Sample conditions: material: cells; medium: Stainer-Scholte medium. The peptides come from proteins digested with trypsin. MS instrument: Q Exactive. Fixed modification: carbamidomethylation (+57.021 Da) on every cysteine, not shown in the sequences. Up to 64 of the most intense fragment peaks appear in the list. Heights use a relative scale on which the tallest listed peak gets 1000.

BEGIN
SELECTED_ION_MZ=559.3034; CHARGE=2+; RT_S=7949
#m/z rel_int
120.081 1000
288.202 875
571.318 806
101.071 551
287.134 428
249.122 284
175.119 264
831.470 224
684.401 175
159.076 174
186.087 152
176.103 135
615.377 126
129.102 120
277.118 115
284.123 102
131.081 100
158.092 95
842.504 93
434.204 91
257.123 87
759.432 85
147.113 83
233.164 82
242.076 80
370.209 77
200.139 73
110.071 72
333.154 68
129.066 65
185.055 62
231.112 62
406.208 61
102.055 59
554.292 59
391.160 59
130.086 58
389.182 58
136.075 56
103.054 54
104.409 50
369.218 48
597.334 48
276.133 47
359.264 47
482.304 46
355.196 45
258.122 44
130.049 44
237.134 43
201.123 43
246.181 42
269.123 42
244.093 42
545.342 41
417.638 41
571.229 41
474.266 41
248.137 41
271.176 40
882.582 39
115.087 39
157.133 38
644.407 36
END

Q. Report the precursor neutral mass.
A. In daltons, 1116.592, from (m/z − 1.00728) × 2.

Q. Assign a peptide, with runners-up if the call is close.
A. TGQFIPADLR 99%

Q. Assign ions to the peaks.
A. {"immonium Q": 101.071, "immonium F": 120.081, "a2": 131.081, "y1-17": 158.092, "b2": 159.076, "y1": 175.119, "int GQ": 186.087, "int QF-28": 248.137, "b3-18": 269.123, "y2-17": 271.176, "int QF": 276.133, "int PAD": 284.123, "b3": 287.134, "y2": 288.202, "int GQF": 333.154, "a4": 406.208, "b4": 434.204, "y4": 474.266, "y5-17": 554.292, "y5": 571.318, "y6": 684.401, "y7": 831.470}
Likely interfering peptide: FENIGAQLVK, 2+, precursor 559.81. Ions: y1 147.113, y2 246.181, b2 277.118, y3 359.264, b3 391.160, y6 615.377, y8 842.504